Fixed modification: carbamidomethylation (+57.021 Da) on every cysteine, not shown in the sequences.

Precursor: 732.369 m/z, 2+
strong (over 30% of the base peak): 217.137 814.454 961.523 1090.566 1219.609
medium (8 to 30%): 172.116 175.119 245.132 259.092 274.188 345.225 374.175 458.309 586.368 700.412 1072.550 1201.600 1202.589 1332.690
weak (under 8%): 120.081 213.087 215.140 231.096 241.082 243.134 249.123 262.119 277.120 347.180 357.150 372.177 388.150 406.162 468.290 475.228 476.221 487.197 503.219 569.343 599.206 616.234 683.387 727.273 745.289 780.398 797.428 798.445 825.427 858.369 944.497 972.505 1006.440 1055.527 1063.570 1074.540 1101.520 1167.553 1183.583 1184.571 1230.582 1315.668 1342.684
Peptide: MLEEFNNQLAVR
Confidence: very high
Also possible: n/a
Mods: none; Elemental formula: C63H102N18O20S; Matched intensity: 93%; Protein's organism: Trichoplusia ni; Order not shown by the fragments: none
Peak labels:
  175.119 y1
  274.188 y2
  345.225 y3
  458.309 y4
  586.368 y5
  700.412 y6
  814.454 y7
  961.523 y8
  1090.566 y9
  1219.609 y10
  1332.690 y11
  245.132 b2
  374.175 b3
  503.219 b4
  1006.440 b8
  569.343 y5-NH3
  683.387 y6-NH3
  797.428 y7-NH3
  944.497 y8-NH3
  1072.550 y9-H2O
  1201.600 y10-H2O
  1202.589 y10-NH3
  1315.668 y11-NH3
  217.137 a2
  215.140 LE-CO internal
  231.096 EE-CO internal
  241.082 EE-H2O internal
  243.134 LE internal
  249.123 EF-CO internal
  259.092 EE internal
  262.119 FN internal
  277.120 EF internal
  357.150 NNQ internal
  372.177 LEE internal
  388.150 EEF-H2O internal
  406.162 EEF internal
  120.081 immonium F

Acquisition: The study's record names Spodoptera frugiperda and Trichoplusia ni. Sample conditions: strain: High Five; material: cells; extract: tryptic peptides, high pH reversed-phase prefractionated; method: MaxQuant Andromeda peak list, HCD FTMS. enzyme=trypsin. Where isotope peaks gave a fragment's charge, it was converted to its singly charged m/z.